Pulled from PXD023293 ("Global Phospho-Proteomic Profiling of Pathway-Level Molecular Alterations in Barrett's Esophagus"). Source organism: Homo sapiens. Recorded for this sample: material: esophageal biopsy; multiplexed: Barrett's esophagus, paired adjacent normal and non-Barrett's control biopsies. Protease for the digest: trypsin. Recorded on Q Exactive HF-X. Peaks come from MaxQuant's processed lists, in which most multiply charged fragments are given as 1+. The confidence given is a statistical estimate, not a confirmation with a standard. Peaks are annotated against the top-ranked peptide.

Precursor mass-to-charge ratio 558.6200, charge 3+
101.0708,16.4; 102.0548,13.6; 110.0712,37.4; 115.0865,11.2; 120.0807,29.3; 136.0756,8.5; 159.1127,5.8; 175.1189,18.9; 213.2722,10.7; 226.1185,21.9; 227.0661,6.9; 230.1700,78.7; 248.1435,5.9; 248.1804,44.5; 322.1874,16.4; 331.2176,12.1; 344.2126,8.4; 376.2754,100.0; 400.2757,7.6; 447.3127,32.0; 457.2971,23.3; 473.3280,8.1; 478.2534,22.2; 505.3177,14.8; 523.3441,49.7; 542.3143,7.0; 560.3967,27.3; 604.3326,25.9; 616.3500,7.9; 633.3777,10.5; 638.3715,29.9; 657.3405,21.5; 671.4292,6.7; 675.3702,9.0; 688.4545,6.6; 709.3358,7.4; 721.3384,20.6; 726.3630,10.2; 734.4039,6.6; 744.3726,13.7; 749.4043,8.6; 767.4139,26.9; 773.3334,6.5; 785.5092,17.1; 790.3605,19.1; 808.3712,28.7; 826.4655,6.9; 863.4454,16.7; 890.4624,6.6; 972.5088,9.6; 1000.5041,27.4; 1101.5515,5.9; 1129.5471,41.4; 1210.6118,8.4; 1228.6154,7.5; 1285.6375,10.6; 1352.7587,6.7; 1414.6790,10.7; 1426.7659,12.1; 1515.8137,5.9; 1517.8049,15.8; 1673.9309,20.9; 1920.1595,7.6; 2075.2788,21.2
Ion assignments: 376.2754 is y1 | 523.3441 is y2 | 638.3715 is y3 | 767.4139 is y4 | 331.2176 is b1 | 478.2534 is b2 | 721.3384 is b4 | 808.3712 is b5 | 749.4043 is y4-H2O | 542.3143 is b3-CH4SO | 657.3405 is b4-CH4SO | 744.3726 is b5-CH4SO | 790.3605 is b5-H2O | 101.0708 is immonium Q | 102.0548 is immonium E | 120.0807 is immonium F | 230.1700 is intact tag
Best match: [+229.1629]-TM[+15.9949]QDSVEDFK[+229.1629] (prob. 99%)
Modified residues: a TMT 6/10/11-plex tag on the N-terminus, oxidation on M2 and a TMT 6/10/11-plex tag on K10; Chemical formula: C66[13C]8H118N14[15N]2O25S; Theoretical neutral mass: 1672.8384 Da; Error: -0.1 ppm; Cleavages seen: 8 of 9; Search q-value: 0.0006; Protein's organism: Homo sapiens; Measured neutral mass: 1672.838 Da